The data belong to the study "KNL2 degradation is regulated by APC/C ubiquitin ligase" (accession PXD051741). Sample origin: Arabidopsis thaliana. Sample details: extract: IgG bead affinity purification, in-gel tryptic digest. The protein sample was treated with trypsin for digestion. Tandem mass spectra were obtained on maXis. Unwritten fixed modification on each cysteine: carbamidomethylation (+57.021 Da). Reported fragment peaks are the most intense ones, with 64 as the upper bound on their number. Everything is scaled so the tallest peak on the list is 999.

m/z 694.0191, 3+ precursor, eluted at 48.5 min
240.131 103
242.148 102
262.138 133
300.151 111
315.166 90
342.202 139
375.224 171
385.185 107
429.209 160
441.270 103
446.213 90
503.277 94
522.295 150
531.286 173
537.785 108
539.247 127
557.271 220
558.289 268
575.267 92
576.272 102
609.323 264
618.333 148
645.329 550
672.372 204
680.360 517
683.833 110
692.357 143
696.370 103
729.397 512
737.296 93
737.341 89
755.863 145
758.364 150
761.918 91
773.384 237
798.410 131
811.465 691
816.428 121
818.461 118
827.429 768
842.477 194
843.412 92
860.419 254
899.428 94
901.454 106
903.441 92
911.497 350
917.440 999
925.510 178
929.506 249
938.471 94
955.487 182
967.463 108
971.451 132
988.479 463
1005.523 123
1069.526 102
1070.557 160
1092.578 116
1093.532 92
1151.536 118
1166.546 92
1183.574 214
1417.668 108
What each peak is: 242.148 b3, 531.286 y4, 576.272 y10^2+, 645.329 y5, 672.372 b7, 729.397 b8, 773.384 y6, 842.477 b9, 860.419 y7, 899.428 y8-18, 911.497 b10-18, 917.440 y8, 929.506 b10, 971.451 y9-17, 988.479 y9, 1092.578 b11, 1151.536 y10
Best hit: IGAIM[+15.9949]GLGISYAGSQNDQIR, 99%
Mods: oxidation on M5
Share of listed intensity explained: 39%
Cleavages seen: 11 of 19
Observed mass: 2079.035 Da